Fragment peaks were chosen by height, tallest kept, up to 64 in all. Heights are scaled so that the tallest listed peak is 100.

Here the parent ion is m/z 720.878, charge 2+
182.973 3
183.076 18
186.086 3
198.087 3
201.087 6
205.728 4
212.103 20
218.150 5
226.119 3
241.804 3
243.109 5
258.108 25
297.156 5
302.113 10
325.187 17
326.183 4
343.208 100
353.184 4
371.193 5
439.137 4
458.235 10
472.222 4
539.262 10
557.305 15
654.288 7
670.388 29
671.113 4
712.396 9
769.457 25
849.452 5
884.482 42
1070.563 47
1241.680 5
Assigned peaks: 183.076 -> b2-H2O, 201.087 -> b2, 258.108 -> b3, 302.113 -> internal WD, 326.183 -> y3-NH3, 343.208 -> y3, 353.184 -> b4-H2O, 371.193 -> b4, 458.235 -> y4, 472.222 -> internal GLWD, 539.262 -> b5-H2O, 557.305 -> y5, 654.288 -> b6-H2O, 670.388 -> y6, 769.457 -> y7, 884.482 -> y8, 1070.563 -> y9
Likeliest peptide: EAGLWDVLVDPAR
Conf.: almost certain, 99%
Molecular formula: C65H101N17O20; Explained intensity: 79%; Protein match: S-adenosylmethionine:tRNA ribosyltransferase-isomerase (queA-2, Q8KCU4); Taxon: Chlorobaculum tepidum; Observed mass: 1439.741 Da; Stretches of unproven order: E1-A2, P11-R13

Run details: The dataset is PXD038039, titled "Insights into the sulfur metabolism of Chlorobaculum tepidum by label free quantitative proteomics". The sample derives from Chlorobaculum tepidum TLS. Sample details: material: whole cell lysate; time: 40 hours post incubation. Cleavage enzyme: trypsin. Precursors were fragmented using HCD.